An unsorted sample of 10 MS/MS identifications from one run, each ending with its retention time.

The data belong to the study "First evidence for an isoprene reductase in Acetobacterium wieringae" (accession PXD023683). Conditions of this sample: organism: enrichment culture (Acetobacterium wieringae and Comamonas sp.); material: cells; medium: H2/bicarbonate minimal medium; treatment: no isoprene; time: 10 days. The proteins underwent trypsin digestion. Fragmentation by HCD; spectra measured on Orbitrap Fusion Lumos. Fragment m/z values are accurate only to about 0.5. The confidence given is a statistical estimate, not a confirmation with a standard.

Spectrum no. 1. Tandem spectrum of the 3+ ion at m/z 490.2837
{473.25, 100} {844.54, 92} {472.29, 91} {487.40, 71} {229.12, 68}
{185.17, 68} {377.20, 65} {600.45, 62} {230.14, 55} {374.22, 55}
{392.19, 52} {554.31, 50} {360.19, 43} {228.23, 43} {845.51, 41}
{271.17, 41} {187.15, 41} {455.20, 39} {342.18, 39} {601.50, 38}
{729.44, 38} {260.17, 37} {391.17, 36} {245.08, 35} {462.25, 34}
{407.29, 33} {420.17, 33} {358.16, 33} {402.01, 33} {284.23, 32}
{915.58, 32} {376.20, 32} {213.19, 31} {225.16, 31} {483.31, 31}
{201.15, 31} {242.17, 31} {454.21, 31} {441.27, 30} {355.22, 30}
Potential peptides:
1. VIAAQAADELLNIK, near certain, 99%
Peak identities: 185.17 a2 | 213.19 b2 | 260.17 y2 | 284.23 b3 | 355.22 b4 | 374.22 y3 | 483.31 b5 | 487.40 y4 | 554.31 b6 | 600.45 y5 | 729.44 y6 | 844.54 y7 | 845.51 y7 13C | 915.58 y8
RT: 38.0 min

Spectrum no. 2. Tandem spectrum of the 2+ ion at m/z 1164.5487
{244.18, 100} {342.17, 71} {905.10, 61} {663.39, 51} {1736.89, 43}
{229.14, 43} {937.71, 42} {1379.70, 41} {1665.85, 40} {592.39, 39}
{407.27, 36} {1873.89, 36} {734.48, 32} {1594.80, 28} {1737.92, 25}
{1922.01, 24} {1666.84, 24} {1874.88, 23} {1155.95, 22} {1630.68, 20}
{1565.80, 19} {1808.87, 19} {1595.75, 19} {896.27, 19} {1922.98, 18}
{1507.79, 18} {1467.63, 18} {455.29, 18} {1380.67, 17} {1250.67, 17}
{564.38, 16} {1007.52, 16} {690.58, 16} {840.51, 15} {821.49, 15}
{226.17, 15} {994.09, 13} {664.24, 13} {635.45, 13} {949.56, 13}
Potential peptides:
1. NNLLHAASGENEEWNELYPK, near certain, 99%
Peak identities: 226.17 y2-H2O | 229.14 b2 | 244.18 y2 | 342.17 b3 | 407.27 y3 | 455.29 b4 | 564.38 a5 | 592.39 b5 | 635.45 a6 | 663.39 b6 | 664.24 b6 13C | 690.58 b13++ | 734.48 b7 | 821.49 b8 | 840.51 b15++ | 905.10 b16++ | 937.71 y16++ | 949.56 y7 | 994.09 y17++ | 1007.52 b10 | 1155.95 precursor-H2O++ | 1250.67 b12 | 1379.70 b13 | 1380.67 b13 13C | 1507.79 y12 | 1565.80 b14 | 1594.80 y13 | 1595.75 y13 13C | 1665.85 y14 | 1666.84 y14 13C | 1736.89 y15 | 1737.92 y15 13C | 1808.87 b16 | 1873.89 y16 | 1874.88 y16 13C | 1922.01 b17 | 1922.98 b17 13C
RT: 33.9 min

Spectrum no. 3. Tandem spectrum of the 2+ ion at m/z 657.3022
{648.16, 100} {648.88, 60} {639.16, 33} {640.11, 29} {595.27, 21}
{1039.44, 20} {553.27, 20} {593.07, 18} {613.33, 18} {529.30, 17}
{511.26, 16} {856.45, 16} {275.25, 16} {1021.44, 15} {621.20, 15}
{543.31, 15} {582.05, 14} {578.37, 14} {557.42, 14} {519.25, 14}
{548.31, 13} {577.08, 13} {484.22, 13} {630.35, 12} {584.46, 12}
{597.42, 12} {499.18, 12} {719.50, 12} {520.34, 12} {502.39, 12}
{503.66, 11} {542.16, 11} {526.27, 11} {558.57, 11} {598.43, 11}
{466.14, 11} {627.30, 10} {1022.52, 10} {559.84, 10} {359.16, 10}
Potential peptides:
1. EAEQHAEEDKK, near certain, 99%
Peak identities: 275.25 y2 | 519.25 y4 | 557.42 y9++ | 593.07 y10++ | 595.27 b5 | 630.35 y5-H2O | 719.50 y6 | 856.45 y7 | 1021.44 b9-H2O | 1022.52 b9-H2O 13C | 1039.44 b9
RT: 17.6 min

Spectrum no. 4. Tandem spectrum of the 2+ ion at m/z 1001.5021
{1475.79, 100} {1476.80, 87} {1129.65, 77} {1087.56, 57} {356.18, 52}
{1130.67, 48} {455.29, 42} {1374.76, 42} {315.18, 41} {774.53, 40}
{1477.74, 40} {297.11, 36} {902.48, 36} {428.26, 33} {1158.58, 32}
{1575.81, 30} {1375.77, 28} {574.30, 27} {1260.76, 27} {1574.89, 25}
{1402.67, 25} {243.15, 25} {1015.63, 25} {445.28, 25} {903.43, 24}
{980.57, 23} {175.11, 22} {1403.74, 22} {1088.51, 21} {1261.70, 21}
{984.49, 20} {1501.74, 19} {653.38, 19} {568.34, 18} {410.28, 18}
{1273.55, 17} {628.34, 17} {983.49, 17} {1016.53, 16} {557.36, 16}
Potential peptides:
1. EGQLVTNMNLQSIEAQAR, near certain, 99%
Peak identities: 175.11 y1 | 297.11 b3-H2O | 315.18 b3 | 356.18 y3-H2O | 410.28 b4-H2O | 428.26 b4 | 445.28 y4 | 557.36 y5-NH3 | 574.30 y5 | 628.34 b6 | 774.53 y7 | 902.48 y8 | 903.43 y8 13C | 1015.63 y9 | 1016.53 y9 13C | 1129.65 y10 | 1130.67 y10 13C | 1260.76 y11 | 1261.70 y11 13C | 1374.76 y12 | 1375.77 y12 13C | 1475.79 y13 | 1476.80 y13 13C | 1574.89 y14 | 1575.81 y14 13C
RT: 35.6 min

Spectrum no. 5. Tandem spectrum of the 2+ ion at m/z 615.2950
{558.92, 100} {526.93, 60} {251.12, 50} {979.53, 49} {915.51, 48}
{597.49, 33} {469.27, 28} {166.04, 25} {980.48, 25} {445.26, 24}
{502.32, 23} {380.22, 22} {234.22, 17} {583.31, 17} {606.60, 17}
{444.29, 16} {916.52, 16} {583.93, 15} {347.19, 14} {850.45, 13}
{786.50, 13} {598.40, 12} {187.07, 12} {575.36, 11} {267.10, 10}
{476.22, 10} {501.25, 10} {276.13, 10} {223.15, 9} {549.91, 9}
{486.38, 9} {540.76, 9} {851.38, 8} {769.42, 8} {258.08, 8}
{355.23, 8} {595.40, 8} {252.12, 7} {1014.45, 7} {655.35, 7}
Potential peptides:
1. IHEQM[Oxidation]VEAEK, near certain, 99%
Peak identities: 223.15 a2 | 251.12 b2 | 258.08 y2-H2O | 276.13 y2 | 347.19 y3 | 380.22 b3 | 476.22 y4 | 549.91 y9-H2O++ | 558.92 y9++ | 575.36 y5 | 606.60 precursor-H2O++ | 655.35 b5 | 850.45 y7 | 851.38 y7 13C | 979.53 y8 | 980.48 y8 13C
RT: 21.1 min

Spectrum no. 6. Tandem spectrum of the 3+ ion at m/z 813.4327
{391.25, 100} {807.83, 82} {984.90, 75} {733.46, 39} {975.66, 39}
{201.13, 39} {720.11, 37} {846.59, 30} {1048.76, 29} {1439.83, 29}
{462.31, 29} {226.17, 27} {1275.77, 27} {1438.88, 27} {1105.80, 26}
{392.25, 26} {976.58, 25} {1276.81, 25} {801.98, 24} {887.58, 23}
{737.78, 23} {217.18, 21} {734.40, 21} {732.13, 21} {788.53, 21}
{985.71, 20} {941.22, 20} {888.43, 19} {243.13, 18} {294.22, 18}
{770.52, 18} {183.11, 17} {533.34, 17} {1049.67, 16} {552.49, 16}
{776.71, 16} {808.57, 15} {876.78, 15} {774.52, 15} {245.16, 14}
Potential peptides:
1. EVNKSETVIYGDKEISLAAPFK, near certain, 99%
Peak identities: 201.13 a2 | 294.22 y2 | 391.25 y3 | 392.25 y3 13C | 462.31 y4 | 533.34 y5 | 552.49 y10++ | 720.11 y13++ | 733.46 y7 | 734.40 y7 13C | 737.78 y20+++ | 770.52 b7-H2O or y21+++ | 776.71 y14++ | 788.53 b7 | 807.83 precursor-H2O+++ | 846.59 y8 | 876.78 y16++ | 887.58 b8 | 941.22 y17++ | 975.66 y9 | 976.58 y9 13C | 984.90 y18++ | 1048.76 y19++ | 1105.80 y20++ | 1275.77 y12 | 1276.81 y12 13C | 1438.88 y13 | 1439.83 y13 13C
RT: 33.9 min

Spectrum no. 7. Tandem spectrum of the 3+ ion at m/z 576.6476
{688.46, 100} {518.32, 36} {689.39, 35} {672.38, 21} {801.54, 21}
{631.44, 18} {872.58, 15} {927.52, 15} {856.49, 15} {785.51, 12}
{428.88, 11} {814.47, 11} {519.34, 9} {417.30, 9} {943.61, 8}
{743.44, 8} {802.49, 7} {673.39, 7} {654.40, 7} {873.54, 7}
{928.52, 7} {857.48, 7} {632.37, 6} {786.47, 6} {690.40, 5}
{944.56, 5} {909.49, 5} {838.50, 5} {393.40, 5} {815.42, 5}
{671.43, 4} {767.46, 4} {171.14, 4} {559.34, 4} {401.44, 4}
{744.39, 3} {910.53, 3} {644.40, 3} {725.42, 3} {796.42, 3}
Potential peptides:
1. IGATAEEIAAIGITNQR, near certain, 99%
Peak identities: 171.14 b2 | 393.40 b8++ | 401.44 y7++ | 417.30 y3 | 428.88 b9++ | 518.32 y4 | 519.34 y4 13C | 631.44 y5 | 632.37 y5 13C | 644.40 a7 | 654.40 b7-H2O | 671.43 y6-NH3 | 672.38 b7 | 673.39 b7 13C | 688.46 y6 | 689.39 y6 13C | 767.46 b8-H2O | 785.51 b8 | 786.47 b8 13C | 801.54 y7 | 802.49 y7 13C | 838.50 b9-H2O | 856.49 b9 | 857.48 b9 13C | 872.58 y8 | 873.54 y8 13C | 927.52 b10 | 928.52 b10 13C | 943.61 y9 | 944.56 y9 13C
RT: 35.3 min

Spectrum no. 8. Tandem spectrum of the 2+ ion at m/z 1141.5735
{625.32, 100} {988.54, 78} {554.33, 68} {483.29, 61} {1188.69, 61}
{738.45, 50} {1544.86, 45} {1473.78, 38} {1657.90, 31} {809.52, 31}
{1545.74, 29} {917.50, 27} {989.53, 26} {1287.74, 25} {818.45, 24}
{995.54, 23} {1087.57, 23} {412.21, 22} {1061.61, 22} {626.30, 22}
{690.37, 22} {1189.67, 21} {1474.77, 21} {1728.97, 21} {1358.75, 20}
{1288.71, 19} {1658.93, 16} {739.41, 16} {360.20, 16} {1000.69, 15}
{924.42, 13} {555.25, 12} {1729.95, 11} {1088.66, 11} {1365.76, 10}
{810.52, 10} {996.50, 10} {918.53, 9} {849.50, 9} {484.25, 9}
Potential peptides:
1. [Gln->pyro-Glu]-QATQAAALADAVTVAVQSQDQGR, near certain, 99%
Peak identities: 360.20 y3 | 412.21 b4 | 483.29 b5 | 484.25 b5 13C | 554.33 b6 | 555.25 b6 13C | 625.32 b7 | 626.30 b7 13C | 690.37 y6 | 738.45 b8 | 739.41 b8 13C | 809.52 b9 | 810.52 b9 13C | 818.45 y7 | 917.50 y8 | 918.53 y8 13C | 924.42 b10 | 988.54 y9 | 989.53 y9 13C | 995.54 b11 | 996.50 b11 13C | 1087.57 y10 | 1088.66 y10 13C | 1188.69 y11 | 1189.67 y11 13C | 1287.74 y12 | 1288.71 y12 13C | 1358.75 y13 | 1365.76 b15 | 1473.78 y14 | 1474.77 y14 13C | 1544.86 y15 | 1545.74 y15 13C | 1657.90 y16 | 1658.93 y16 13C | 1728.97 y17 | 1729.95 y17 13C
RT: 44.1 min

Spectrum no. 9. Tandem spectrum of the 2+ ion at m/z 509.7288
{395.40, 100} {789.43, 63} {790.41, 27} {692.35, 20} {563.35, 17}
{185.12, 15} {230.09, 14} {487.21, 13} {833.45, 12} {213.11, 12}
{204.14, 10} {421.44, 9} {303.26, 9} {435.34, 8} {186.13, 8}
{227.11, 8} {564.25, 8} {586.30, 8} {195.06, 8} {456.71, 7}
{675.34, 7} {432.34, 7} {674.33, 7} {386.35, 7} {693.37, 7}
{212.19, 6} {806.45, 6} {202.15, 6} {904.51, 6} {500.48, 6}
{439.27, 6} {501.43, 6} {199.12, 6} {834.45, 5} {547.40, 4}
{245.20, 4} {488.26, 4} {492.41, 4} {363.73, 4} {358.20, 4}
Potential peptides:
1. DNPEMEVGK, near certain, 99%
Peak identities: 202.15 a2 | 204.14 y2 | 212.19 b2-H2O | 213.11 b2-NH3 | 230.09 b2 | 303.26 y3 | 395.40 y7++ | 432.34 y4 | 439.27 b4-NH3 | 563.35 y5 | 564.25 y5 13C | 674.33 y6-H2O | 675.34 y6-NH3 | 692.35 y6 | 693.37 y6 13C | 789.43 y7 | 790.41 y7 13C
RT: 24.8 min

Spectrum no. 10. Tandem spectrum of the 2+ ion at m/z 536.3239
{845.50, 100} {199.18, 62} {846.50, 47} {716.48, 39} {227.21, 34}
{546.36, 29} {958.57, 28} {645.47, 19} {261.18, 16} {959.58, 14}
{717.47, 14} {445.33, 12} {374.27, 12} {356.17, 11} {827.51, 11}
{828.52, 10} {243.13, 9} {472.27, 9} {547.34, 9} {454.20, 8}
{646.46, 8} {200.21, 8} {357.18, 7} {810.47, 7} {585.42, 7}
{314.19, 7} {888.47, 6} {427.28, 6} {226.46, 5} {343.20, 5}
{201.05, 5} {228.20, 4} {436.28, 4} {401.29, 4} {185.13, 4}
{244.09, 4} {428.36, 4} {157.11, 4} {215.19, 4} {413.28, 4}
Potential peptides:
1. ILEAVTAINK, near certain, 99%
Peak identities: 199.18 a2 | 227.21 b2 | 243.13 y2-H2O | 261.18 y2 | 356.17 b3 | 374.27 y3 | 445.33 y4 | 546.36 y5 | 547.34 y5 13C | 645.47 y6 | 646.46 y6 13C | 716.48 y7 | 717.47 y7 13C | 827.51 y8-H2O | 845.50 y8 | 846.50 y8 13C | 958.57 y9 | 959.58 y9 13C
RT: 31.0 min